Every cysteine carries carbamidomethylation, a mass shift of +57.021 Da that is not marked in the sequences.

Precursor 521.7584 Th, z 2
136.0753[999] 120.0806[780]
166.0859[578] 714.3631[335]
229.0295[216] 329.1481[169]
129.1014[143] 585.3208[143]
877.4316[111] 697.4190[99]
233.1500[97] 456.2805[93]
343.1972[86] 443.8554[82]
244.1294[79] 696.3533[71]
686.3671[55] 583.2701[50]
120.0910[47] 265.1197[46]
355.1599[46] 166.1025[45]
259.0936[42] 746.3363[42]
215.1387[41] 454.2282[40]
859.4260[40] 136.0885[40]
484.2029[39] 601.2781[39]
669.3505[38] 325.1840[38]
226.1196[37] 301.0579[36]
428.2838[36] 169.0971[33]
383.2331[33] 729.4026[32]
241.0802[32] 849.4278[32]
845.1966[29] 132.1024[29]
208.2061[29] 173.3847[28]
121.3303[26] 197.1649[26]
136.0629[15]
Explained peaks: 166.0859 [y(1)], 329.1481 [y(2)], 244.1294 [b(2)], 343.1972 [b(3)], 456.2805 [b(4)], 585.3208 [b(5)], 714.3631 [b(6)], 877.4316 [b(7)], 226.1196 [b(2)-H2O], 325.1840 [b(3)-H2O], 696.3533 [b(6)-H2O], 859.4260 [b(7)-H2O], 428.2838 [a(4)], 686.3671 [a(6)], 849.4278 [a(7)], 241.0802 [int. EE-H2O], 259.0936 [int. EE], 120.0806 [immonium F], 136.0753 [immonium Y]
Peptide call: KDVIEEYF (confidence 0.99)
Modified residues: none | Elemental formula: C49H71N9O16 | Mass error: +0.4 ppm | Explained intensity: 72% | Bonds covered: 6 of 7 | From protein: Small ribosomal subunit protein eS12 (RPS12, P25398) | Residues: 121-128 | Protein's organism: Homo sapiens | Order taken from the database: K1-D2

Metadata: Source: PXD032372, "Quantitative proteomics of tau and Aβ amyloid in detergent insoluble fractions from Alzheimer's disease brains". Taxonomy: Homo sapiens. The sample: material: frontal cortex; clinical group: Alzheimer's disease. Proteolysis was carried out with Lys-N. MS/MS on Orbitrap Eclipse, fragmentation by HCD.